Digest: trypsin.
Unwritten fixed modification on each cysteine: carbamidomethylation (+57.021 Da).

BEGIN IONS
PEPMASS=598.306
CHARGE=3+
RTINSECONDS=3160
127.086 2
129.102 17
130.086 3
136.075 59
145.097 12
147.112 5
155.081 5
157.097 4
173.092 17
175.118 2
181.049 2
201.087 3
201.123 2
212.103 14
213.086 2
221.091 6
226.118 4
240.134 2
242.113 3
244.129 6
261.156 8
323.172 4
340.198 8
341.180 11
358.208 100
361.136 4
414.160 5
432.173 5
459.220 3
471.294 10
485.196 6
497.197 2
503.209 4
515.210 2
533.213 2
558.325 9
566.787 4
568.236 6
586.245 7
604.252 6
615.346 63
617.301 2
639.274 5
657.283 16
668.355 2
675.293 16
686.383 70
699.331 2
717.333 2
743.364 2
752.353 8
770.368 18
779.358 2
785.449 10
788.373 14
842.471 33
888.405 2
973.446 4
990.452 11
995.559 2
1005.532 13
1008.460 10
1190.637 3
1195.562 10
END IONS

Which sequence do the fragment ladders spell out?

The neutral mass is 1791.896 Da for the 3+ precursor at m/z 598.306.

For the y series, read from the C-terminus and start from water plus a proton (19.018):
y1 147.112: +128.094 = K
y2 261.156: +114.044 = N
y3 358.208: +97.052 = P
y4 471.294: +113.086 = L/I
y5 558.325: +87.031 = S
y6 615.346: +57.021 = G
y7 686.383: +71.037 = A
y8 785.449: +99.066 = V
y9 842.471: +57.022 = G
y10 1005.532: +163.061 = Y
What remains between the final y ion and the whole peptide (MH+)? 787.37 = a stretch of undetermined residues

Series: b; read from: N-terminus; start: a proton (1.007):
b2 173.092: +172.085 = a gap that could be A + T
b 432.173: +259.081 = a gap that could be C(+57.02) + V, or M + Q
b 533.213: +101.040 = T
b 604.252: +71.039 = A
b 675.293: +71.041 = A
b 788.373: +113.080 = L/I
b 1008.460: +220.087 = a gap that could be G + Y

Partial sequence: {172.085}{259.081}TAALYGVAGSLPNK. Leu and Ile weigh the same, so both are written L.

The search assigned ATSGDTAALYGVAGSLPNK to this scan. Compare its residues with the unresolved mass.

The gap of 172.085 is AT, calculated 172.085.
The gap of 259.081 is SGD, calculated 259.080.
The peptide's calculated mass is 1791.900 Da.

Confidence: 0.99
Fragment ions:
| m/z | ion |
|---|---|
| 358.208 | y3 |
| 686.383 | y7 |
| 615.346 | y6 |
| 136.075 | Imm-Y |
| 842.471 | y9 |
| 770.368 | b9-H2O |
| 173.092 | b2 |
| 129.102 | y1-H2O |
| 657.283 | b8-H2O |
| 675.293 | b8 |
| 212.103 | int(PN) |
| 788.373 | b9 |
| 1005.532 | y10 |
| 145.097 | a2 |
| 990.452 | b11-H2O |
| 341.180 | y3-NH3 |
| 1008.460 | b11 |
| 471.294 | y4 |
| 785.449 | y8 |
| 558.325 | y5 |
| 261.156 | y2 |
| 340.198 | y3-H2O |
| 586.245 | b7-H2O |
| 244.129 | y2-NH3 |
| 221.091 | int(YG) |
| 604.252 | b7 |
| 414.160 | b5-H2O |
| 432.173 | b5 |
| 147.112 | y1 |
| 155.081 | b2-H2O |
| 157.097 | int(GV) |
| 361.136 | int(TSGD) |
| 130.086 | y1-NH3 |
| 242.113 | b3-H2O |
| 201.123 | int(SL) |
| 515.210 | b6-H2O |
| 533.213 | b6 |